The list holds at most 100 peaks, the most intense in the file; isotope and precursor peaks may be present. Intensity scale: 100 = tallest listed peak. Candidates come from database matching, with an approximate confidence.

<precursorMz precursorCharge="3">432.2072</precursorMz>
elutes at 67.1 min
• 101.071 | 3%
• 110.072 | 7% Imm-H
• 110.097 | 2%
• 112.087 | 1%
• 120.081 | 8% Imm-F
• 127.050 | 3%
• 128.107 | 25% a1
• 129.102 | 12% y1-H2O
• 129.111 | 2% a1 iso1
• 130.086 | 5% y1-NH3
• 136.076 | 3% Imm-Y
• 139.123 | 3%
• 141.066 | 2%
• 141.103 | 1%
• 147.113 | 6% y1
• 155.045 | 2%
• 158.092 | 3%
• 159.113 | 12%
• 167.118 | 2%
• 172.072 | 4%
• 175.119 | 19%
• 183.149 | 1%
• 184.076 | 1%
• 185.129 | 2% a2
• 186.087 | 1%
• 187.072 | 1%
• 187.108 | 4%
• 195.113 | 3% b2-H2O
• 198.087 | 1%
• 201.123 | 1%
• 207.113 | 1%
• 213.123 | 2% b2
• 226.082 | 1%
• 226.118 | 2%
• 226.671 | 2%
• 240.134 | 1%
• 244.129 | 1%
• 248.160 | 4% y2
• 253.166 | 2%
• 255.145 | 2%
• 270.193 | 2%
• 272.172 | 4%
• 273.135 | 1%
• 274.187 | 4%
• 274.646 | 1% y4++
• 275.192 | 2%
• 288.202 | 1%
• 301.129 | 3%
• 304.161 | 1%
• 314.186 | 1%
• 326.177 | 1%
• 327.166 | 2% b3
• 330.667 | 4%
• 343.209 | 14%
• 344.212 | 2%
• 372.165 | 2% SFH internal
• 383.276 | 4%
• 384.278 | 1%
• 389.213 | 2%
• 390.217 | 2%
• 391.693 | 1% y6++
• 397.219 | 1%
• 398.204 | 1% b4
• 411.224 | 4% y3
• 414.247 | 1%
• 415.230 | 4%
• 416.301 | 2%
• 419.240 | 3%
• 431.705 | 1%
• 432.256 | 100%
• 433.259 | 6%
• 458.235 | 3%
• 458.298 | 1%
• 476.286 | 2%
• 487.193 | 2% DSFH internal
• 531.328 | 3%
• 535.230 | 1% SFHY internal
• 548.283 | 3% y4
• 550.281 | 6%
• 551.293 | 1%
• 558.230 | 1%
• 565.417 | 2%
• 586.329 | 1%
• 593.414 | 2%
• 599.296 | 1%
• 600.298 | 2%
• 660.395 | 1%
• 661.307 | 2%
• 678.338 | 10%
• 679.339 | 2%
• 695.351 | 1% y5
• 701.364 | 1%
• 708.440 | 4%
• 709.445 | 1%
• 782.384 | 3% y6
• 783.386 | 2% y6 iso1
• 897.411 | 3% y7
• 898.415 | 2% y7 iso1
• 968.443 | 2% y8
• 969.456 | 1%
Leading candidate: [+42.0106]-LGNADSFHYTK (prob. 85%)
Mods: acetylation on the N-terminus | Calculated mass: 1293.5990 Da | Precursor error: +0.6 ppm | Protein: Unconventional myosin-Va (Myo5a, Q99104) | Organism: Mus musculus | Order not shown by the fragments: L1-G2

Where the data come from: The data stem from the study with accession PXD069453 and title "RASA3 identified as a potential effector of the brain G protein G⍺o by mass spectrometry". Species sampled: Mus musculus. Recorded for this sample: material: whole brain lysate immunoprecipitate; treatment: anti-Gαo IP, GDP; dose: 100 µM nucleotide; extract: gel plug in-gel tryptic digest. Protein digestion was performed with trypsin. These are HCD spectra acquired on Q Exactive Plus.